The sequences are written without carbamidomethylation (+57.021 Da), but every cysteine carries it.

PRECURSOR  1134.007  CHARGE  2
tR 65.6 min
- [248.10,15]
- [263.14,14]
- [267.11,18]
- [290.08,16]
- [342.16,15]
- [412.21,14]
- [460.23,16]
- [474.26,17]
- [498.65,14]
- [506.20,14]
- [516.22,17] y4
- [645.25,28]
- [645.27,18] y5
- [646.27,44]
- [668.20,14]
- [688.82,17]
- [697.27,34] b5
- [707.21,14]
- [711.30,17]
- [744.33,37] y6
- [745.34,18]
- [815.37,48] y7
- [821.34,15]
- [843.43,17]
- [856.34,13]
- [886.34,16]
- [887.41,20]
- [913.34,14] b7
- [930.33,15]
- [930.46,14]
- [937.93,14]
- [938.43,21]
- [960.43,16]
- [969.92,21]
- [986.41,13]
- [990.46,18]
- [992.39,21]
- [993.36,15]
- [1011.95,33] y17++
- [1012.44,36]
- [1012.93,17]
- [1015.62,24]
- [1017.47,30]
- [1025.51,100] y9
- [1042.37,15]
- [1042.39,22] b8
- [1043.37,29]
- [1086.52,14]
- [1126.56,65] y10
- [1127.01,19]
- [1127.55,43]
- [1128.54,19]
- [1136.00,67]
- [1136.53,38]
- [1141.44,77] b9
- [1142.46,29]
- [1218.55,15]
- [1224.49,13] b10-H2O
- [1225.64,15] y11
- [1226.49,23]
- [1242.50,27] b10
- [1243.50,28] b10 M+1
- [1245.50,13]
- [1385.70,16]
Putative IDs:
1. MICEYSEEVTPIAVEMTQH | 99%
Mods: only the fixed ones; Calculated monoisotopic mass: 2265.9956 Da; Organism: Homo sapiens; Termini: one end was not made by the enzyme

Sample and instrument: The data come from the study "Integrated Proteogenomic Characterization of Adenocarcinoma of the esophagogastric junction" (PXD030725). The sample derives from Homo sapiens. Recorded for this sample: material: esophagogastric junction tissue. Cleavage enzyme: trypsin. Instrument = autoflex.